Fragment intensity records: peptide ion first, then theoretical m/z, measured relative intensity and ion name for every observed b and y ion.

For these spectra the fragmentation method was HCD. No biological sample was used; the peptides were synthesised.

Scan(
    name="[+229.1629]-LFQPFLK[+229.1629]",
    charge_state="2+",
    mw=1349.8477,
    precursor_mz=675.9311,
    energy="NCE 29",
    mz_values=np.array([343.254, 376.276, 489.360, 490.323, 618.381, 636.428, 733.481, 861.540, 975.586, 1008.608]),
    intensity_values=np.array([450, 280, 70, 300, 749, 50, 999, 90, 60, 360]),
    ion=["b1", "y1", "y2", "b2", "b3", "y3", "y4", "y5", "b6", "y6"]
)

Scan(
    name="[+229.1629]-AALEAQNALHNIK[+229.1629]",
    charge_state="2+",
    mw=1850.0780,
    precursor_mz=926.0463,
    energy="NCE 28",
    mz_values=np.array([301.207, 372.244, 376.276, 485.328, 489.360, 603.403, 614.371, 681.870, 685.408, 738.412, 740.462, 775.946, 813.467, 853.546, 998.547, 1038.626, 1111.631, 1166.684, 1237.721, 1248.690, 1366.764, 1479.848, 1550.885]),
    intensity_values=np.array([150, 100, 999, 100, 100, 200, 250, 50, 100, 100, 250, 50, 100, 50, 100, 100, 150, 50, 100, 100, 50, 50, 50]),
    ion=["b1", "b2", "y1", "b3", "y2", "y3", "b4", "b11 2+", "b5", "b12 2+", "y4", "y12 2+", "b6", "y5", "b8", "y7", "b9", "y8", "y9", "b10", "y10", "y11", "y12"]
)

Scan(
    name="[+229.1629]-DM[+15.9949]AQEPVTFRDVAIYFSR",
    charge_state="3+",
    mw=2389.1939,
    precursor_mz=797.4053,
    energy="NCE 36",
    mz_values=np.array([175.119, 262.151, 345.197, 409.219, 428.240, 492.233, 563.270, 563.804, 572.283, 637.338, 685.367, 687.862, 691.328, 710.858, 737.396, 768.372, 785.922, 817.906, 820.371, 850.444, 853.424, 855.472, 909.966, 914.473, 949.992, 970.499, 991.498, 1016.492, 1023.509, 1065.032, 1108.548, 1117.540]),
    intensity_values=np.array([490, 90, 330, 70, 80, 60, 80, 30, 140, 80, 100, 130, 110, 10, 60, 60, 999, 30, 290, 50, 170, 300, 120, 90, 320, 260, 440, 50, 30, 40, 40, 120]),
    ion=["y1", "y2", "b1", "y3", "y7 2+", "b2", "b3", "y9 2+", "y4", "y10 2+", "y5", "y11 2+", "b4", "b10 2+", "y12 2+", "b11 2+", "y13 2+", "b12 2+", "b5", "y14 2+", "b13 2+", "y7", "b14 2+", "y15 2+", "y16 2+", "y8", "b15 2+", "b7", "y17 2+", "b16 2+", "b17 2+", "b8"]
)

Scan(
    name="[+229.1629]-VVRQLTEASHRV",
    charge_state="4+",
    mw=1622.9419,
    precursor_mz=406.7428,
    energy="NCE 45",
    mz_values=np.array([206.127, 249.643, 274.187, 285.161, 292.708, 329.239, 356.737, 400.206, 411.246, 413.279, 428.307, 463.803, 498.278, 528.324, 569.315, 584.408, 698.358, 712.467]),
    intensity_values=np.array([200, 60, 240, 20, 999, 320, 619, 70, 280, 130, 240, 110, 300, 100, 110, 130, 30, 20]),
    ion=["y3 2+", "y4 2+", "y2", "y5 2+", "b3 2+", "b1", "b4 2+", "y7 2+", "y3", "b5 2+", "b2", "b6 2+", "y4", "b7 2+", "y5", "b3", "y6", "b4"]
)

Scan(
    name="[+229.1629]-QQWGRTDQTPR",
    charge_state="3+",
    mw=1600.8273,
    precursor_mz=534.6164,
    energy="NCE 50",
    mz_values=np.array([175.119, 272.172, 358.229, 373.219, 443.248, 486.287, 493.772, 501.278, 551.286, 558.781, 615.315, 616.305, 672.367, 714.365, 717.353, 729.388, 873.454, 1101.564]),
    intensity_values=np.array([769, 490, 999, 70, 50, 679, 20, 490, 480, 20, 50, 230, 120, 20, 150, 130, 70, 40]),
    ion=["y1", "y2", "b1", "y3", "b5 2+", "b2", "b6 2+", "y4", "b7 2+", "y9 2+", "b8 2+", "y5", "b3", "b10 2+", "y6", "b4", "y7", "b7"]
)

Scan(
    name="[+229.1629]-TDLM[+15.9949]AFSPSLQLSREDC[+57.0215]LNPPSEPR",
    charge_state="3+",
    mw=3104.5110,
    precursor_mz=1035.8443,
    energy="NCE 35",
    mz_values=np.array([175.119, 272.172, 331.218, 341.680, 401.214, 446.245, 488.246, 559.329, 585.299, 682.352, 706.364, 735.344, 777.401, 796.395, 835.402, 909.479, 924.470, 955.973, 961.498, 1011.502, 1019.012, 1048.016, 1069.510, 1091.531, 1165.066, 1184.536, 1200.584, 1212.590, 1313.579, 1330.644, 1417.681]),
    intensity_values=np.array([140, 999, 110, 10, 30, 569, 20, 190, 70, 400, 60, 10, 80, 70, 10, 40, 50, 30, 10, 90, 50, 140, 330, 60, 80, 60, 130, 50, 60, 20, 20]),
    ion=["y1", "y2", "b1", "y6 2+", "y3", "b2", "y4", "b3", "y5", "y6", "b4", "y12 2+", "b5", "y7", "y14 2+", "y8", "b6", "y16 2+", "b15 2+", "b7", "b16 2+", "y18 2+", "y9", "y19 2+", "y20 2+", "y10", "y21 2+", "b19 2+", "y11", "y23 2+", "b23 2+"]
)

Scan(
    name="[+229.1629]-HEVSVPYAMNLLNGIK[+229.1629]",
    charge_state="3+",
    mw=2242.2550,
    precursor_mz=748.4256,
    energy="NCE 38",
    mz_values=np.array([341.690, 367.229, 376.276, 391.224, 439.750, 489.360, 496.272, 521.282, 546.381, 556.801, 595.340, 622.321, 660.424, 679.342, 682.372, 735.884, 773.508, 781.441, 886.592, 1000.635, 1041.557, 1112.594]),
    intensity_values=np.array([40, 60, 699, 160, 240, 180, 200, 250, 579, 400, 190, 50, 669, 60, 420, 110, 380, 999, 50, 80, 110, 130]),
    ion=["b4 2+", "b1", "y1", "b5 2+", "b6 2+", "y2", "b2", "b7 2+", "y3", "b8 2+", "b3", "b9 2+", "y4", "b10 2+", "b4", "b11 2+", "y5", "b5", "y6", "y7", "b7", "b8"]
)

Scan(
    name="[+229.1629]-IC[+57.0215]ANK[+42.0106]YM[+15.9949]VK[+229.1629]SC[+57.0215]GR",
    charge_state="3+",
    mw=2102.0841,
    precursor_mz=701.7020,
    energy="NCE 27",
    mz_values=np.array([175.119, 232.140, 343.254, 392.171, 429.739, 468.268, 479.203, 503.285, 511.271, 574.322, 584.788, 688.365, 708.370, 812.951, 836.461, 858.471, 880.926, 935.529, 964.993, 1021.534]),
    intensity_values=np.array([430, 140, 999, 110, 749, 290, 260, 200, 150, 190, 220, 460, 240, 430, 160, 290, 779, 170, 340, 160]),
    ion=["y1", "y2", "b1", "y3", "b5 2+", "y6 2+", "y4", "b2", "b6 2+", "b3", "b7 2+", "b4", "y9 2+", "b9 2+", "y5", "b5", "y12 2+", "y6", "b12 2+", "b6"]
)

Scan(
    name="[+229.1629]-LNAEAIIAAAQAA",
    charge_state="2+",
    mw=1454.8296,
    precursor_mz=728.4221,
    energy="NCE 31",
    mz_values=np.array([161.092, 289.151, 360.188, 528.334, 657.377, 728.414, 841.498, 954.582, 1025.619, 1096.656, 1167.693]),
    intensity_values=np.array([19, 96, 38, 19, 115, 787, 999, 384, 327, 250, 173]),
    ion=["y2", "y3", "y4", "b3", "b4", "b5", "b6", "b7", "b8", "b9", "b10"]
)